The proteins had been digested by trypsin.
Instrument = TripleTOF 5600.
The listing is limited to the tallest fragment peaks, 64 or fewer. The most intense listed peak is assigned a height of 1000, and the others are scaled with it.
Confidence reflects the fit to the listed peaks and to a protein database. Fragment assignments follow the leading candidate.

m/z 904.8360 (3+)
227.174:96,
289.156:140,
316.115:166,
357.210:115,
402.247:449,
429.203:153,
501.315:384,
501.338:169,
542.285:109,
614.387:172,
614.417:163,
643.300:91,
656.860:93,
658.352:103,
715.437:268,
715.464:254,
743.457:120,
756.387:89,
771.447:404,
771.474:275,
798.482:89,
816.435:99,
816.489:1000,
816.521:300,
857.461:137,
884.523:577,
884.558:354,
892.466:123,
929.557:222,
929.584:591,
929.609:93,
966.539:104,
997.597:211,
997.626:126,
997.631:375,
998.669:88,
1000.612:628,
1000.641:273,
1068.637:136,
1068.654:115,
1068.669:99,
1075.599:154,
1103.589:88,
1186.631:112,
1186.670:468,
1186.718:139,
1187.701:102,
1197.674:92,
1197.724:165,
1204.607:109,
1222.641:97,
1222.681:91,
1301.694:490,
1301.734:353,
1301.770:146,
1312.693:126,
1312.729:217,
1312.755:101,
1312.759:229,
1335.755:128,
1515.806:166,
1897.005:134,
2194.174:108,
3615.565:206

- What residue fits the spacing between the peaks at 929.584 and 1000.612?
  For a gap of 71.028, the match is alanine (A), with residue mass 71.037.

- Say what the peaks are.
  816.489  y7
1000.612  y9
929.584  y8
884.523  b7
1301.694  y12
1186.670  y11
402.247  y3
771.447  b6
501.315  y4
715.437  y6
1312.729  b11
614.387  y5
316.115  internal AED
1515.806  y14
1075.599  y20-H2O++
1897.005  b17
997.626  b8
892.466  b16++
743.457  a6
1068.654  b9
2194.174  b20-H2O
227.174  internal LI
656.860  b11++
798.482  y7-H2O

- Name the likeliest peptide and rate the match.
  - YRQPLIIIAEDVDGEALTTLVLNR, high

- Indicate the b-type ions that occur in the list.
  b6, b7, b8, b9, b11, b16 and b17.

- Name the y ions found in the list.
  y3, y4, y5, y6, y7, y8, y9, y11, y12 and y14.

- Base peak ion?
  The peak at m/z 816.489 is y7: the last 7 residues (TTLVLNR), charge 1+.

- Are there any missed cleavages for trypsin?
  Cleavage was missed after R2, for a total of 1.